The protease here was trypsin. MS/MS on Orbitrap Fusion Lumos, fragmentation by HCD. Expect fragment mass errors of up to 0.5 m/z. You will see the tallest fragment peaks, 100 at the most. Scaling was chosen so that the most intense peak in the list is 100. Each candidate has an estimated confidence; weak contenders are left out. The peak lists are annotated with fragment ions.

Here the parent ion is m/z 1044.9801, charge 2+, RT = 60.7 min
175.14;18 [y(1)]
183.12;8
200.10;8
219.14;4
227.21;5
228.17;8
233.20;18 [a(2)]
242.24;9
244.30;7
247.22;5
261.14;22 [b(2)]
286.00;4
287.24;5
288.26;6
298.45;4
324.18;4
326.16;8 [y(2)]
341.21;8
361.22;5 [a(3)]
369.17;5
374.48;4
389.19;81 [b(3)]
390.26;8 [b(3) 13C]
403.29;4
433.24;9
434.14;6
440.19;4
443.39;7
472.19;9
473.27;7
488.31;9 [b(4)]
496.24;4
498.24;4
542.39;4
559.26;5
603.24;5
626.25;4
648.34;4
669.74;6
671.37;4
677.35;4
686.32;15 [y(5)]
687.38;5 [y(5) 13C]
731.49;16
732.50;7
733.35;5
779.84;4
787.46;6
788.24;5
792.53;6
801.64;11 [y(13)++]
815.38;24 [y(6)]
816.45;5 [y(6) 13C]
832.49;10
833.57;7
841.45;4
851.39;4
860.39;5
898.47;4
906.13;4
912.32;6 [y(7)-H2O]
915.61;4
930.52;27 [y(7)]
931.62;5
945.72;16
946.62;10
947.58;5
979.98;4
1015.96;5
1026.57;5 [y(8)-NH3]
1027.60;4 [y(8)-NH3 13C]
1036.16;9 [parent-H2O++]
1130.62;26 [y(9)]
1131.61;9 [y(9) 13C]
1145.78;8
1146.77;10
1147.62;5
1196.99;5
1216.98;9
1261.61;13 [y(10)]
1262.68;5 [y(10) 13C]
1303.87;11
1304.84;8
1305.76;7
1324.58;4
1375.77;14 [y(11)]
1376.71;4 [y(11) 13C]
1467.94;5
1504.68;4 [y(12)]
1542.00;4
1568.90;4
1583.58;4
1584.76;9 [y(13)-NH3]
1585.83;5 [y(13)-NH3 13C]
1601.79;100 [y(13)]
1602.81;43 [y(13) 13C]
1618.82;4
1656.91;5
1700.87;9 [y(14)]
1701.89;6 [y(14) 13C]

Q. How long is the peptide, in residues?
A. 17 residues.

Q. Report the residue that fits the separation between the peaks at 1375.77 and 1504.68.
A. The residue mass of glutamate (E) is 129.04, which matches the gap of 128.91.

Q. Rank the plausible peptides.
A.
* FIQVPENMSIDEGRFC(triox)R | 90%

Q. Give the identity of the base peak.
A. Peak m/z 1601.79 -> y(13): the last 13 residues (PENMSIDEGRFCR), charge 1+.